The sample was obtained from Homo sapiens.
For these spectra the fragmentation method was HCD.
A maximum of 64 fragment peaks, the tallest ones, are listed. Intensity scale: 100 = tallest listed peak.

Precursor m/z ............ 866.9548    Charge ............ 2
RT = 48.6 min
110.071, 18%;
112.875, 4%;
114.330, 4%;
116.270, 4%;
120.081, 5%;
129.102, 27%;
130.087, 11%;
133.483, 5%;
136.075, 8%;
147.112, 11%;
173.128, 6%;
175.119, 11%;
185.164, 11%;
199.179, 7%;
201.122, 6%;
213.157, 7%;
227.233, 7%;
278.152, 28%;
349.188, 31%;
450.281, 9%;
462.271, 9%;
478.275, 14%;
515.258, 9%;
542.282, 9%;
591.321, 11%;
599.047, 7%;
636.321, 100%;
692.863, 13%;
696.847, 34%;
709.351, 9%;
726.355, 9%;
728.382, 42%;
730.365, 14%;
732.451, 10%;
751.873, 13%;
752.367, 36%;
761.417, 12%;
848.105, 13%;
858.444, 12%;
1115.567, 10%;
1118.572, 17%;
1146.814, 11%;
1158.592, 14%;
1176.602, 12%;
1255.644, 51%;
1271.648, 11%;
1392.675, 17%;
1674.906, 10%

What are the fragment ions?
H immonium: 110.071
y1-H2O+: 129.102
y1-NH3+: 130.087
y1+: 147.112
a2+: 185.164
b2+: 213.157
y2+: 278.152
y3+: 349.188
a4+: 450.281
y4+: 462.271
b4+: 478.275
b9++: 515.258
y5+: 591.321
b11++: 636.321
b12++: 692.863
y12++: 696.847
b13++: 728.382
b6+: 730.365
y13-H2O++: 751.873
y13-NH3++: 752.367
y7+: 761.417
precursor-NH3++: 858.444
y10+: 1118.572
y11+: 1255.644
b11+: 1271.648
y12+: 1392.675

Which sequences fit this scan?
{"VIQHHDLEGLEIAMK": 0.99}

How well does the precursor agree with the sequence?
The error is -1.6 ppm, given a calculated m/z of 866.9562.

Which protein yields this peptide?
E3 ubiquitin-protein ligase MYCBP2 (MYCBP2, O75592), residues 3547 to 3561.

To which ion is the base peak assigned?
m/z 636.321, ion b11++, the first 11 residues (VIQHHDLEGLE), charge 2+.